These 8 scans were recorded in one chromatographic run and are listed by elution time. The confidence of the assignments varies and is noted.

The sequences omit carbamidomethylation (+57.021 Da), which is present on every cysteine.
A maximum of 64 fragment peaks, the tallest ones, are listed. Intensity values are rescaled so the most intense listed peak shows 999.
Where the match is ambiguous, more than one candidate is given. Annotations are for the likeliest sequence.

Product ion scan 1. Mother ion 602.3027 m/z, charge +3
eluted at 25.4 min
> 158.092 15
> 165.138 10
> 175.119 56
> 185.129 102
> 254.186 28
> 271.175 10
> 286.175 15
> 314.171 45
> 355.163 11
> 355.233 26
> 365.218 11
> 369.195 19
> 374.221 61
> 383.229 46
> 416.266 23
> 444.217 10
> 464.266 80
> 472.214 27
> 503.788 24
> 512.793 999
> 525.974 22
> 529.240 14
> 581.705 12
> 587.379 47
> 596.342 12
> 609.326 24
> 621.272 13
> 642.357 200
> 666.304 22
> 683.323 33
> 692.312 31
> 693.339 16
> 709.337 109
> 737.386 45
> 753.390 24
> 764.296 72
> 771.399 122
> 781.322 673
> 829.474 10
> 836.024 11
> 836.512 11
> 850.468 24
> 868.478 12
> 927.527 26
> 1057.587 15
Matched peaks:
175.119,y1 +R
416.266,y3 +QL
642.357,y5 +PE
927.527,y7 +K[Methyl]E[Methyl]
464.266,y7(2+)
512.793,y8(2+) +P
472.214,b4
529.240,b5 +G
781.322,b7 +HD
158.092,y1-NH3
271.175,y2-NH3
503.788,y8-H2O(2+)
764.296,b7-NH3
444.217,a4
286.175,internal K[Methyl]E[Methyl]
355.163,internal PEQ
365.218,internal PK[Methyl]E[Methyl]-H2O
383.229,internal PK[Methyl]E[Methyl]
609.326,internal PK[Methyl]E[Methyl]PE
737.386,internal PK[Methyl]E[Methyl]PEQ
Best candidate: RGEEGHDPK[Methyl]E[Methyl]PEQLR, probable

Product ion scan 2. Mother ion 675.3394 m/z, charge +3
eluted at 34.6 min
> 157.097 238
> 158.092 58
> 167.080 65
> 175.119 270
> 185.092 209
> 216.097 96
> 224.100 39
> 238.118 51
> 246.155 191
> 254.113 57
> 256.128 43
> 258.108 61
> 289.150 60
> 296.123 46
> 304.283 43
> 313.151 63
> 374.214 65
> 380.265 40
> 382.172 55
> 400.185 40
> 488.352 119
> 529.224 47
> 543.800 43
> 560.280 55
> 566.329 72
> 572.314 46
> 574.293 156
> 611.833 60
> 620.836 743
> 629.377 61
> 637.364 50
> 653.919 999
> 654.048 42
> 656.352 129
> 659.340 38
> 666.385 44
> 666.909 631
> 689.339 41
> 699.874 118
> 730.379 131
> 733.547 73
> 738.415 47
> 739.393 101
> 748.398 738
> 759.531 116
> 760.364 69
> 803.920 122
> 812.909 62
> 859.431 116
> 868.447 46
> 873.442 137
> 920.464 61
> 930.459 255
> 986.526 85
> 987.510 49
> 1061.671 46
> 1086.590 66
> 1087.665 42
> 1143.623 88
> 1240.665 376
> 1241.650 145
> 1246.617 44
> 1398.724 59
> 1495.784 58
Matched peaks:
175.119,y1 +R
246.155,y2 +A
374.214,y3 +Q
560.280,y5 +GE
659.340,y6 +V
730.379,y7 +A
859.431,y8 +E
930.459,y9 +A
1086.590,y10 +K[Dimethyl]
543.800,y10(2+)
1143.623,y11 +G
572.314,y11(2+)
1240.665,y12 +P
620.836,y12(2+)
656.352,y13(2+) +A
1398.724,y14 +S
699.874,y14(2+)
1495.784,y15 +P
748.398,y15(2+)
812.909,y16(2+) +E
920.464,y18(2+) +SQ
185.092,b2 +SP
400.185,b4 +SQ
529.224,b5 +E
158.092,y1-NH3
611.833,y12-H2O(2+)
739.393,y15-H2O(2+)
803.920,y16-H2O(2+)
868.447,y17-NH3(2+)
167.080,b2-H2O
254.113,b3-H2O
382.172,b4-H2O
574.293,b12-H2O(2+)
157.097,a2
216.097,internal SQ
238.118,internal PSA-H2O
256.128,internal PSA
258.108,internal QE
313.151,internal PSQ
566.329,internal PSAPGK[Dimethyl]
Best candidate: SPSQEPSAPGK[Dimethyl]AEAVGEQAR, probable

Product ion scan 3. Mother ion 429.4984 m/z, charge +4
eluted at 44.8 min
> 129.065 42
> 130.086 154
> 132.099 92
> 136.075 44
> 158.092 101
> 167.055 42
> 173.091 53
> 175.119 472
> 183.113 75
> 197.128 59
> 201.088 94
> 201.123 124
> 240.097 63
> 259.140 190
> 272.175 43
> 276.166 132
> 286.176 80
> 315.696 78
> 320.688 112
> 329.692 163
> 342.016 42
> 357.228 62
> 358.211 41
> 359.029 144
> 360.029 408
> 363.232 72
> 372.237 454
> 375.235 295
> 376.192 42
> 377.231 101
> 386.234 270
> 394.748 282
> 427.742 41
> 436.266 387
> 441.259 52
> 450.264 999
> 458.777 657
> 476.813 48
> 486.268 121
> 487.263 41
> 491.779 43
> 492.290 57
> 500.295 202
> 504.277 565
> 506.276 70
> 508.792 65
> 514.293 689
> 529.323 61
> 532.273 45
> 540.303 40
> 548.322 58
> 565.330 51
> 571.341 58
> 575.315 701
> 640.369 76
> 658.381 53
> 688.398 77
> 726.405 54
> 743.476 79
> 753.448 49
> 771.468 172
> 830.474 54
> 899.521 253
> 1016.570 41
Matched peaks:
175.119,y1 +R
276.166,y2 +T
375.235,y3 +V
504.277,y4 +E
575.315,y5 +A
688.398,y6 +L
286.176,b2 +K[Dimethyl]E
571.341,b4 +K[Dimethyl]E
658.381,b5 +S
329.692,b5(2+)
771.468,b6 +L
386.234,b6(2+)
899.521,b7 +Q
450.264,b7(2+)
514.293,b8(2+) +Q
158.092,y1-NH3
259.140,y2-NH3
357.228,y3-H2O
358.211,y3-NH3
486.268,y4-H2O
640.369,b5-H2O
320.688,b5-H2O(2+)
753.448,b6-H2O
377.231,b6-H2O(2+)
441.259,b7-H2O(2+)
173.091,internal AE-CO
183.113,internal SL-H2O
201.088,internal AE
201.123,internal SL
Best candidate: K[Dimethyl]EK[Dimethyl]ESLQQLAEVTR, favoured; alternatively [Dimethyl]-KEK[Dimethyl]ESLQQLAEVTR, outside chance
Too few site-determining ions to place the modification firmly.

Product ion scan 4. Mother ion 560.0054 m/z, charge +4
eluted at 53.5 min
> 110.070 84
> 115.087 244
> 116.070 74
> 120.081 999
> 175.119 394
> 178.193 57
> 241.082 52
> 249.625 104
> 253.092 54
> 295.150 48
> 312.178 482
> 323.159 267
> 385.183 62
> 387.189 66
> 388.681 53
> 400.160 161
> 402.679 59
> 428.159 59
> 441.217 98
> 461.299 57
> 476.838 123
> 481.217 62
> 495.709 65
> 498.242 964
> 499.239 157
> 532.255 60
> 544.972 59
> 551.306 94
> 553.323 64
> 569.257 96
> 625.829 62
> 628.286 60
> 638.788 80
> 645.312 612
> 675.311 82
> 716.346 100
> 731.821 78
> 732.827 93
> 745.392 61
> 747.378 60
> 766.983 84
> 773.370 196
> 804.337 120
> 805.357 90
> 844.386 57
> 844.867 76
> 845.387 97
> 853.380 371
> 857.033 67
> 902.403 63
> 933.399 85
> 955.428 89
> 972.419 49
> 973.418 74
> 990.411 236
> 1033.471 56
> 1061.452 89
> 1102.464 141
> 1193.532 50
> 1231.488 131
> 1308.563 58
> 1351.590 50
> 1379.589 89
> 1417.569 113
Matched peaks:
175.119,y1 +R
312.178,y2 +H
441.217,y3 +E
498.242,y4 +G
249.625,y4(2+)
645.312,y5 +F
323.159,y5(2+)
716.346,y6 +A
773.370,y7 +G
387.189,y7(2+)
853.380,y14(2+)
569.257,y14(3+)
955.428,y16(2+) +GF
385.183,b4
532.255,b5 +F
732.827,b12(2+)
295.150,y2-NH3
481.217,y4-NH3
628.286,y5-NH3
844.867,y14-NH3(2+)
115.087,a1
675.311,internal PYREE
110.070,immonium H
120.081,immonium F
Best candidate: [Dimethyl]-NANGFPYREEEEGAFGEHR, probable

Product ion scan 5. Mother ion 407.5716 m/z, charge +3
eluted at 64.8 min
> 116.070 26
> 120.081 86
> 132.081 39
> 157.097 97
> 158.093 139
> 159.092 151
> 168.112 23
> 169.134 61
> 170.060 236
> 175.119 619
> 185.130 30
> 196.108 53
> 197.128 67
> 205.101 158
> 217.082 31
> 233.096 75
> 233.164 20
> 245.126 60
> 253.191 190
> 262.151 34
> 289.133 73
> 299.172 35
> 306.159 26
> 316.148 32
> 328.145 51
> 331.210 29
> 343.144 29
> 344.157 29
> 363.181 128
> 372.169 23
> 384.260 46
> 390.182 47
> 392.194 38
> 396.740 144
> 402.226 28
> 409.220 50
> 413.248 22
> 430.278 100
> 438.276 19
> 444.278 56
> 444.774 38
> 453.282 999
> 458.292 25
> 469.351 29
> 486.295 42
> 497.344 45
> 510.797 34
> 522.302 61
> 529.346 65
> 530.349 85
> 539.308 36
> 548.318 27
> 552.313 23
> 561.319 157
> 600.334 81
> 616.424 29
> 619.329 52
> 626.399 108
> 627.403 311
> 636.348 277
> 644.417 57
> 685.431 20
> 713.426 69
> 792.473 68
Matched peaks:
175.119,y1 +R
262.151,y2 +S
409.220,y3 +F
522.302,y4 +L
636.348,y5 +N
792.473,y6 +K[Dimethyl]
396.740,y6(2+)
453.282,y7(2+) +L
510.797,y8(2+) +D
561.319,y9(2+) +T
316.148,b3 +[Dimethyl]-ATD
158.093,y1-NH3
245.126,y2-NH3
392.194,y3-NH3
196.108,y3-H2O(2+)
444.278,y7-H2O(2+)
552.313,y9-H2O(2+)
217.082,internal TD
384.260,internal LK[Dimethyl]N
486.295,internal TDLK[Dimethyl]
497.344,internal LK[Dimethyl]NL
120.081,immonium F
Best candidate: [Dimethyl]-ATDLK[Dimethyl]NLFSR, probable

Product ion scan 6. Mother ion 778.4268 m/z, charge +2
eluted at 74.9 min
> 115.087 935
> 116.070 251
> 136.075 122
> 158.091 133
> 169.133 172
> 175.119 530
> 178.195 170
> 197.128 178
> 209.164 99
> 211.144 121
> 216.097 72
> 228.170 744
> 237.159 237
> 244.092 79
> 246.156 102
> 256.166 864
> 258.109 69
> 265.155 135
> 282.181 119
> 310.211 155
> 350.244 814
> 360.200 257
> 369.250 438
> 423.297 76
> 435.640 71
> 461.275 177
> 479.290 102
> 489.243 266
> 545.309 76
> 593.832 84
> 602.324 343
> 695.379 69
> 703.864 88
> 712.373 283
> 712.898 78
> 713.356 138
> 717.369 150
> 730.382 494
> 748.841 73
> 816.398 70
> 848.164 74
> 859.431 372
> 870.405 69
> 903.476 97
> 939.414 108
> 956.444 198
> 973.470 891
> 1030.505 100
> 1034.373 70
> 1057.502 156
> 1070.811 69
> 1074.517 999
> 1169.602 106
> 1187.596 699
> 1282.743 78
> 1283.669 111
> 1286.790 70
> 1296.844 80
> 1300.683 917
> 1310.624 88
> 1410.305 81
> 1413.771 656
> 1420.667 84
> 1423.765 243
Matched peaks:
175.119,y1 +R
246.156,y2 +A
360.200,y3 +N
489.243,y4 +E
602.324,y5 +L
730.382,y6 +Q
859.431,y7 +E
973.470,y8 +N
1074.517,y9 +T
1187.596,y10 +L
1300.683,y11 +L
1413.771,y12 +I
256.166,b2 +[Dimethyl]-NI
369.250,b3 +L
158.091,y1-NH3
712.373,y6-H2O
713.356,y6-NH3
956.444,y8-NH3
1057.502,y9-NH3
1169.602,y10-H2O
1283.669,y11-NH3
115.087,a1
228.170,a2
216.097,internal TN
244.092,internal NE
258.109,internal EQ
Best candidate: [Dimethyl]-NILLTNEQLENAR, probable

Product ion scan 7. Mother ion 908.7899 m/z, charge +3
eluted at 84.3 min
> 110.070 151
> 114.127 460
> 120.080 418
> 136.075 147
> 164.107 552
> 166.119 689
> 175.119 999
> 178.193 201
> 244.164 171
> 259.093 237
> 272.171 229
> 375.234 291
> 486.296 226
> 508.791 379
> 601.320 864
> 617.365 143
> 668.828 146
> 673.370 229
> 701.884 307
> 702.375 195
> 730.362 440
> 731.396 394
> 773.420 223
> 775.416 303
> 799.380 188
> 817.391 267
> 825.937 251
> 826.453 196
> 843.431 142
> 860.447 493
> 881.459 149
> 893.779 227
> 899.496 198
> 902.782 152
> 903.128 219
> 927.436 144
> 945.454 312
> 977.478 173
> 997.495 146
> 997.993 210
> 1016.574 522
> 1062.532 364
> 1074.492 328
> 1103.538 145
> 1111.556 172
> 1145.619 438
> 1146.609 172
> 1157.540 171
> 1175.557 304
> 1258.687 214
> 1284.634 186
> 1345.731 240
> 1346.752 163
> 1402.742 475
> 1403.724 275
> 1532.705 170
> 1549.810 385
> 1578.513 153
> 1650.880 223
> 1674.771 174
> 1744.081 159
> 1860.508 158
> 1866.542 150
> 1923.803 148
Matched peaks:
175.119,y1 +R
375.234,y3 +SL
617.365,y5 +LE
731.396,y6 +N
860.447,y7 +E
1016.574,y8 +K[Dimethyl]
508.791,y8(2+)
1145.619,y9 +E
1258.687,y10 +L
1345.731,y11 +S
673.370,y11(2+)
1402.742,y12 +G
701.884,y12(2+)
1549.810,y13 +F
775.416,y13(2+)
1650.880,y14 +T
825.937,y14(2+)
997.993,y17(2+) +SQE
1062.532,y18(2+) +E
1284.634,y22(2+)
244.164,b2 +K[Dimethyl]S
486.296,b4 +LE
601.320,b5 +D
730.362,b6 +E
817.391,b7 +S
945.454,b8 +Q
1074.492,b9 +E
1175.557,b10 +T
997.495,b17(2+)
843.431,y7-NH3
881.459,y15-H2O(2+)
799.380,b7-H2O
927.436,b8-H2O
1157.540,b10-H2O
902.782,precursor-H2O(3+)
903.128,precursor-NH3(3+)
120.080,immonium F
Best candidate: K[Dimethyl]SLEDESQETFGSLEK[Dimethyl]ENLESLR, probable; alternatively [Dimethyl]-KSLEDESQETFGSLEK[Dimethyl]ENLESLR, outside chance
Too few site-determining ions to place the modification firmly.

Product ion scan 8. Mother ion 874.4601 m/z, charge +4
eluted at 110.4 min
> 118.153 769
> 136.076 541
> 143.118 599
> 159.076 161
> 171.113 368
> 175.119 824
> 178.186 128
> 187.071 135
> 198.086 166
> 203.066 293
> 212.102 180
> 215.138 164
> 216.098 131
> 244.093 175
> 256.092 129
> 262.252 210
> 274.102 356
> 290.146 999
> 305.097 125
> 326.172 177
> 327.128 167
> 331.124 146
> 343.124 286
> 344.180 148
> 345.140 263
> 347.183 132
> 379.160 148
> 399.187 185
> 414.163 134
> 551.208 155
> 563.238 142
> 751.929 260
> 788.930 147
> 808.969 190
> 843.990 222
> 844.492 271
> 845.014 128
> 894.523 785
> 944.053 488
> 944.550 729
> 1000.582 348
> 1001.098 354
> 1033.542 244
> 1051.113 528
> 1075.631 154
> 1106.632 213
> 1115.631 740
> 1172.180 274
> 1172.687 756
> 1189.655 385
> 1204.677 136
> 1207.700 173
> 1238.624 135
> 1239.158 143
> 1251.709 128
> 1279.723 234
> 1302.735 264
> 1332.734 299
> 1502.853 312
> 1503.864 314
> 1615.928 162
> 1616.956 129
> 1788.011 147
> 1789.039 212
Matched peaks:
175.119,y1 +R
290.146,y2 +D
563.238,y5 +SAD
1033.542,y9
1189.655,y10 +K[Dimethyl]
1302.735,y11 +I
1502.853,y13 +SL
751.929,y13(2+)
1615.928,y14 +I
843.990,y15(2+) +A
1788.011,y16 +T
894.523,y16(2+)
944.053,y17(2+) +V
1000.582,y18(2+) +L
1051.113,y19(2+) +T
1115.631,y20(2+) +E
1172.180,y21(2+) +I
1207.700,y22(2+) +A
1279.723,y24(2+) +GS
171.113,b2 +AV
1106.632,y20-H2O(2+)
143.118,a2
159.076,internal AS
187.071,internal DA
198.086,internal QS-H2O
203.066,internal SD
215.138,internal TL
216.098,internal QS
244.093,internal AGD
256.092,internal SDA-H2O
274.102,internal SDA
326.172,internal IET-H2O
331.124,internal SAGD
344.180,internal IET
345.140,internal DASA
379.160,internal YGSA
136.076,immonium Y
844.492,y15(2+) 13C
944.550,y17(2+) 13C
1503.864,y13 13C
Best candidate: AVSDASAGDYGSAIETLVTAISLIK[Dimethyl]QSK[Dimethyl]VSADDR, probable

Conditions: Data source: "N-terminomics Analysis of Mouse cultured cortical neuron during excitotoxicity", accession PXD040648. The biological source of the sample is Mus musculus. Sample conditions: strain: C57BL/6; material: primary cortical neurons (embryonic, 7 days in vitro); medium: neurobasal medium with B27; extract: N-terminal peptide enrichment (TAILS); fraction: fraction 2. Digestion of the proteins employed trypsin. Mass spectrometer LTQ Orbitrap, fragmentation HCD.